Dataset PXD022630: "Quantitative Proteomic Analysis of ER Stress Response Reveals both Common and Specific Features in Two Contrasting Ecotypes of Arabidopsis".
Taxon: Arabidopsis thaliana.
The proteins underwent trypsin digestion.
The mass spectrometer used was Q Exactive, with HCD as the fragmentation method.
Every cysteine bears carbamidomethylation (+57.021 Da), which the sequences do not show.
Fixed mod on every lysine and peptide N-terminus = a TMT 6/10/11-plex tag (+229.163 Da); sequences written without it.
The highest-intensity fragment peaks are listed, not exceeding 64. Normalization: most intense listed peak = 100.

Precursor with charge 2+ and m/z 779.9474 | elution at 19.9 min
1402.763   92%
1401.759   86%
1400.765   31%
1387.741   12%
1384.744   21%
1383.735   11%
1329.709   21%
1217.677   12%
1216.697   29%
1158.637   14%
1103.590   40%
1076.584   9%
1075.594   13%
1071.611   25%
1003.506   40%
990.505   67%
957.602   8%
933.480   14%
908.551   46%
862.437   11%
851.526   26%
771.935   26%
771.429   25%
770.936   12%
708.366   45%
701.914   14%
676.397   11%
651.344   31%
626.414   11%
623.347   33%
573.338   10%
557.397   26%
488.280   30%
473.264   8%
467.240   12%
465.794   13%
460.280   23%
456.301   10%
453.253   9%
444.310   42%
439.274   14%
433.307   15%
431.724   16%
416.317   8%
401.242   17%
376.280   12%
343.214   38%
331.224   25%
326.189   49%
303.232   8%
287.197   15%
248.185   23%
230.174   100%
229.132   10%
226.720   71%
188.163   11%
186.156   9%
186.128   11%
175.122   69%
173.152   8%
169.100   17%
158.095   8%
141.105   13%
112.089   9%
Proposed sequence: GNSYGPGAGILPAR
Posterior probability: 99%
Mods: only the fixed ones
Formula: C66[13C]4H112N19[15N]O20
Precursor mass error: +21.6 ppm
Cleavages seen: 11 of 13
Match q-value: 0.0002
Fragment ions:
mz,ion
112.089,immonium R-NH3
141.105,internal PA-CO
158.095,y(1)-NH3
169.100,internal PA
175.122,y(1)
229.132,y(2)-NH3
230.174,whole tag
287.197,b(1)
326.189,y(3)-NH3
343.214,y(3)
401.242,b(2)
439.274,y(4)-NH3
456.301,y(4)
460.280,a(3)
488.280,b(3)
623.347,a(4)
626.414,y(6)
651.344,b(4)
708.366,b(5)
770.936,p-H2O 2+
771.429,p-NH3 2+
771.935,p-NH3 2+ M+1
851.526,y(9)
862.437,b(7)
908.551,y(10)
933.480,b(8)
990.505,b(9)
1071.611,y(11)
1075.594,a(10)
1076.584,a(10) M+1
1103.590,b(10)
1158.637,y(12)